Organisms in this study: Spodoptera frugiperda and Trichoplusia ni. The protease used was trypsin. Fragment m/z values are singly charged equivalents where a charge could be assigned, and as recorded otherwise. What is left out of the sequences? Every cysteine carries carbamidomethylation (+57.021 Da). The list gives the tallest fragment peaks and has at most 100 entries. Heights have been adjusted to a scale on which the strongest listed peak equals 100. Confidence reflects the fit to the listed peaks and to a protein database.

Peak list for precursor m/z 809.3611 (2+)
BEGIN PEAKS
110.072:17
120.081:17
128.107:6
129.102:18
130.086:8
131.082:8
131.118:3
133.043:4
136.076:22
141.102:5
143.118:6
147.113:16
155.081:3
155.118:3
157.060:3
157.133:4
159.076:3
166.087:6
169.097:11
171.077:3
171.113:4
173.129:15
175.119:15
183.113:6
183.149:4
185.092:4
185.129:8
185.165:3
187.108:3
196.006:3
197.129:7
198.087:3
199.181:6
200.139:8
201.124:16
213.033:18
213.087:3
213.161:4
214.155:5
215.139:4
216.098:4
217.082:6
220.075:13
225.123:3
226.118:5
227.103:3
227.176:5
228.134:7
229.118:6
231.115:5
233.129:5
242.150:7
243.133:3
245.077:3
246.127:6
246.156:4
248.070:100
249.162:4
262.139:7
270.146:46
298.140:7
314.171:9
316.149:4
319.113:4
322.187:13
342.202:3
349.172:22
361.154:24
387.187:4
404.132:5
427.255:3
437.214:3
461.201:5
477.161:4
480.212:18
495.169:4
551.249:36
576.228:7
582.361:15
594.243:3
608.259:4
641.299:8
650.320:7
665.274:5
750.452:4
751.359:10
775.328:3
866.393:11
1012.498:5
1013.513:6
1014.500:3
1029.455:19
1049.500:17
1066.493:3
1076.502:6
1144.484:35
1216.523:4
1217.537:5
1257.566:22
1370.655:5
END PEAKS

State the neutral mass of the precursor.
Take the m/z, subtract 1.00728, multiply what remains by 2, and you get 1616.708 Da.

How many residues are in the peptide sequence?
14 amino acid residues.

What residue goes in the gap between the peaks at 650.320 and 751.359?
The observed gap, 101.039, agrees with the residue mass of threonine (T), 101.048.

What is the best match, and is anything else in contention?
- SCILDYDTVAMSDK (99%)

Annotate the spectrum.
{"129.102": "y1-H2O", "130.086": "y1-NH3", "133.043": "imm. C(cam)", "136.076": "imm. Y", "143.118": "internal VA-CO", "147.113": "y1", "171.113": "internal VA", "173.129": "internal TV-CO", "183.113": "internal TV-H2O", "199.181": "internal IL-CO", "201.124": "internal TV", "217.082": "internal DT", "220.075": "a2", "227.176": "internal IL", "229.118": "internal LD", "248.070": "b2", "262.139": "y2", "298.140": "internal DTV-H2O", "316.149": "internal DTV", "342.202": "internal ILD", "349.172": "y3", "361.154": "b3", "387.187": "internal DTVA", "480.212": "y4", "495.169": "internal DYDT", "551.249": "y5", "650.320": "y6", "751.359": "y7", "866.393": "y8", "1029.455": "y9", "1144.484": "y10", "1257.566": "y11", "1370.655": "y12"}

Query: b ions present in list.
b2 and b3.